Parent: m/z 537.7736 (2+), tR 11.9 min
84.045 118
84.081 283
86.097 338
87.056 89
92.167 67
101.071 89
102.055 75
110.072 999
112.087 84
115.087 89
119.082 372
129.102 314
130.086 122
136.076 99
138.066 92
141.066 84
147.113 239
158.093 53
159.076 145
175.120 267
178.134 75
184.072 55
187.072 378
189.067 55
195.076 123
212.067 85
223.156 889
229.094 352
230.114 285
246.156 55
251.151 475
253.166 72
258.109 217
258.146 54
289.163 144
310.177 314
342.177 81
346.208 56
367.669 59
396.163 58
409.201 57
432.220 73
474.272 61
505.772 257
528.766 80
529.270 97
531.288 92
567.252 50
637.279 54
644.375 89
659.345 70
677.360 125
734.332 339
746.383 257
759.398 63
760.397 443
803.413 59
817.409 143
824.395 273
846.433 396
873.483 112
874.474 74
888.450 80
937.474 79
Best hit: GEAASQVQER
How sure: 90%
Modifications: none
Theoretical neutral mass: 1073.5102 Da
Explained intensity: 23%
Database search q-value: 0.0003
Taxon: Mus musculus
Neutral mass: 1073.533 Da
Order taken from the database: G1-E2, Q8-E9
Labelled peaks:
y1: 175.120
y3: 432.220
y4: 531.288
y5: 659.345
y6: 746.383
y7: 817.409
y8: 888.450
b2: 187.072
b3: 258.109
y1-NH3: 158.093
a2: 159.076
a3: 230.114
parent-H2O++: 528.766
E-H2O immonium: 84.045
Q immonium: 101.071
E immonium: 102.055
R-NH3 immonium: 112.087
parent-H2O++ isotope: 529.270

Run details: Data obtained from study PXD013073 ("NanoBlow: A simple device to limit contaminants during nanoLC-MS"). Organism of origin: Mus musculus. Recorded for this sample: material: brain tryptic digest; dose: 100 ng peptide injected. Digestion: trypsin. Fragmentation: HCD; instrument: Q Exactive.